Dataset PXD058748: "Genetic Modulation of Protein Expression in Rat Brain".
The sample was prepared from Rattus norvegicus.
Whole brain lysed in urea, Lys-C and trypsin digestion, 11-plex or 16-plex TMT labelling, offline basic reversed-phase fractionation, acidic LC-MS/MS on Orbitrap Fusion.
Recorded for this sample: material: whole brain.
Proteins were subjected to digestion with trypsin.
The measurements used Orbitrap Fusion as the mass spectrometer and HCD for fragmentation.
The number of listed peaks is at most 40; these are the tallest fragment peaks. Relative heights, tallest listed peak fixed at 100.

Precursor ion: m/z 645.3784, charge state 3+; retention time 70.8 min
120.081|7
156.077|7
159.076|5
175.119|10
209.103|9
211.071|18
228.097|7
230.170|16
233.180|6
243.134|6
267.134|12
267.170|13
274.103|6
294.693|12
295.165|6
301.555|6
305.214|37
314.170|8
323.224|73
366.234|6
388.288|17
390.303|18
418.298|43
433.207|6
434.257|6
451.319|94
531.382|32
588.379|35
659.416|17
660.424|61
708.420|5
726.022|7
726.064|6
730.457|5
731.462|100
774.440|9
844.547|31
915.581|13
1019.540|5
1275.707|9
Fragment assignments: 451.319 y1; 588.379 y2; 294.693 y2(2+); 659.416 y3; 774.440 y4; 1019.540 y7; 418.298 b1; 531.382 b2; 660.424 b3; 731.462 b4; 844.547 b5; 915.581 b6; 1275.707 b10; 390.303 a1; 159.076 int(AS); 209.103 int(AH); 243.134 int(LE); 274.103 int(SAD); 314.170 int(LEA); 305.214 whole tag
Peptide matches: {"[+304.2071]-ILEALASSADAHK[+304.2071]": 0.99}
Modified residues: a TMTpro tag on the N-terminus and a TMTpro tag on K13
Formula: C73[13C]14H146N18[15N]4O26
Precursor mass error: +0.2 ppm
Backbone bonds with an ion: 10 of 12
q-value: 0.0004
Protein: Leucyl-cystinyl aminopeptidase (Lnpep, P97629)
Species: Rattus norvegicus
Measured neutral mass: 1933.113 Da
Residues the ladder does not order: S7-A9